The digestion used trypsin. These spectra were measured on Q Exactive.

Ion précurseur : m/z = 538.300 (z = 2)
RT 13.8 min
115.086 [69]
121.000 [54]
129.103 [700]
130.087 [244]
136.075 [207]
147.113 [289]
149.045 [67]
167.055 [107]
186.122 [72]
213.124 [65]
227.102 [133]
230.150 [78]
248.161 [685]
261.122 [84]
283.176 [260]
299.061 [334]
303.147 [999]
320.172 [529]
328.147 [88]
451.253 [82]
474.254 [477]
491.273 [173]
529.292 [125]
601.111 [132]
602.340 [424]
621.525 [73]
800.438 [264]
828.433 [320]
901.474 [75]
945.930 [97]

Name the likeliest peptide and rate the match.
YRPGKPETK (confident, 99%)

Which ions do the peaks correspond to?
303.147,b2-NH3
129.103,y1-H2O
248.161,y2
320.172,b2
602.340,b5
828.433,b7
147.113,y1
800.438,a7
283.176,internal-PGK
130.087,y1-NH3
136.075,immonium Y
227.102,internal-PE
529.292,parent-H2O²⁺
230.150,y2-H2O
186.122,internal-GK

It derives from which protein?
1-acyl-sn-glycerol-3-phosphate acyltransferase (FUT82_00990, A0A0B7GYV1, Treponema phagedenis), residues 189 to 197 (not unique: other genes encoding it, 2).